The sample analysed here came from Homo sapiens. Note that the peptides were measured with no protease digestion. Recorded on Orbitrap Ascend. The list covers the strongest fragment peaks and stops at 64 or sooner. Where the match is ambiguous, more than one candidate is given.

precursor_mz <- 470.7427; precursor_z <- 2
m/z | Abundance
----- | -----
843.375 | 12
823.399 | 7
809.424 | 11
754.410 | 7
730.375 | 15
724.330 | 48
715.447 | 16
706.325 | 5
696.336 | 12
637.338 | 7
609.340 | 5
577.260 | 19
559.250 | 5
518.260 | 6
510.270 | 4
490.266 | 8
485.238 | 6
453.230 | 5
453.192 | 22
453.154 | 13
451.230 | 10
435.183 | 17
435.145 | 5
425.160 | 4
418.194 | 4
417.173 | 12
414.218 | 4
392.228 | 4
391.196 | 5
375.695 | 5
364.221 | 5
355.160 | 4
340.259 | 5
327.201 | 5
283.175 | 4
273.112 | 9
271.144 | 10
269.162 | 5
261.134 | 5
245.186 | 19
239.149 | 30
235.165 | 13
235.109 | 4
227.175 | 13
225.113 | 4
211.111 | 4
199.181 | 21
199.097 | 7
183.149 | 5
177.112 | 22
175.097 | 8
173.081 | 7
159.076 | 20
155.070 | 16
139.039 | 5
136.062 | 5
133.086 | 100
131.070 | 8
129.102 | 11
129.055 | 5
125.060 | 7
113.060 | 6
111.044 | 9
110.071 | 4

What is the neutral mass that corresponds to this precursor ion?
With 1.00728 as the proton mass, (m/z − 1.00728) × 2 = 939.471 Da.

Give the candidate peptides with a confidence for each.
DAFKDFVV (confidence 0.95)

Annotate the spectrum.
364.22 y3+, 754.41 y6+, 577.26 b5+, 724.33 b6+, 823.40 b7+, 559.25 b5-H2O+, 706.33 b6-H2O+, 159.08 a2+, 696.34 a6+

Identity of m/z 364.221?
m/z 364.221 is assigned as y3+, that is, the last 3 residues (FVV), charge 1+.

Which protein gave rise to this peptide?
Kit ligand (KITLG, P21583), residues 149 to 156.